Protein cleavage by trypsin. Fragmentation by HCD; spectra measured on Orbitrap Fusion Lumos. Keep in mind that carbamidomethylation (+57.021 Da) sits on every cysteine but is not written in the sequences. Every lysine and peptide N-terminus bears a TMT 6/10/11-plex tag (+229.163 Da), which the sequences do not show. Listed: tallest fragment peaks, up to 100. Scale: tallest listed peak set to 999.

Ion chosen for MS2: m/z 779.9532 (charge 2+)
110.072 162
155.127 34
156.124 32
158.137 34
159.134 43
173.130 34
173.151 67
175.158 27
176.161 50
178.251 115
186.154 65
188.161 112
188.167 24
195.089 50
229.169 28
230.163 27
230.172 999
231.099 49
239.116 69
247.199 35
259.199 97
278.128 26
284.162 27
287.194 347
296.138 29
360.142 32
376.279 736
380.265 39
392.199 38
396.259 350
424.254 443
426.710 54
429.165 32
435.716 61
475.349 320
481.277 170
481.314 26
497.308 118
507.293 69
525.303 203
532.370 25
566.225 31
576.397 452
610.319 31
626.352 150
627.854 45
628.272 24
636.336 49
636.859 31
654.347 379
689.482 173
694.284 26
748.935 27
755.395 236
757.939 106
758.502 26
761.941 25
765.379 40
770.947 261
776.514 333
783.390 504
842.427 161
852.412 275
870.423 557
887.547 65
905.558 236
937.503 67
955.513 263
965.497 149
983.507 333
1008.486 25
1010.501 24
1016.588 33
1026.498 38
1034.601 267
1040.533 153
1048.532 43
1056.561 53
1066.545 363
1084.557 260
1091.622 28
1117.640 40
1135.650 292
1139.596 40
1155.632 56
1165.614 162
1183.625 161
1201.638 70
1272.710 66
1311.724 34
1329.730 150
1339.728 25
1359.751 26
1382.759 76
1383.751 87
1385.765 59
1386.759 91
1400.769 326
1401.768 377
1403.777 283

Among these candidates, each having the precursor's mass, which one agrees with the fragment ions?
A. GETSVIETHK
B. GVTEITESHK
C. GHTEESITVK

Best fit: C
b and y ions with a match: 5 for A, 5 for B and 21 for C.

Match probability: 99%
Explained peaks:
230.172  tag ion
376.279  y(1)
870.423  b(6)
783.390  b(5)
576.397  y(3)
424.254  b(2)
654.347  b(4)
1066.545  b(8)-H2O
396.259  a(2)
287.194  b(1)
983.507  b(7)
776.514  y(5)
475.349  y(2)
1135.650  y(8)
852.412  b(6)-H2O
1034.601  y(7)
955.513  a(7)
770.947  parent-H2O^2
1084.557  b(8)
755.395  a(5)
905.558  y(6)
525.303  b(3)
689.482  y(4)
110.072  immonium H
1165.614  b(9)-H2O
842.427  a(6)
1183.625  b(9)
626.352  a(4)
965.497  b(7)-H2O
497.308  a(3)
259.199  a(1)
507.293  b(3)-H2O
239.116  int. HT
1272.710  y(9)
887.547  y(6)-H2O
435.716  b(6)^2
1155.632  a(9)
426.710  b(6)-H2O^2
1056.561  a(8)
636.336  b(4)-H2O
231.099  int. TE
627.854  y(9)-H2O^2
765.379  b(5)-H2O
1117.640  y(8)-H2O
392.199  b(5)^2
1016.588  y(7)-H2O
360.142  int. TEE
636.859  y(9)^2
758.502  y(5)-H2O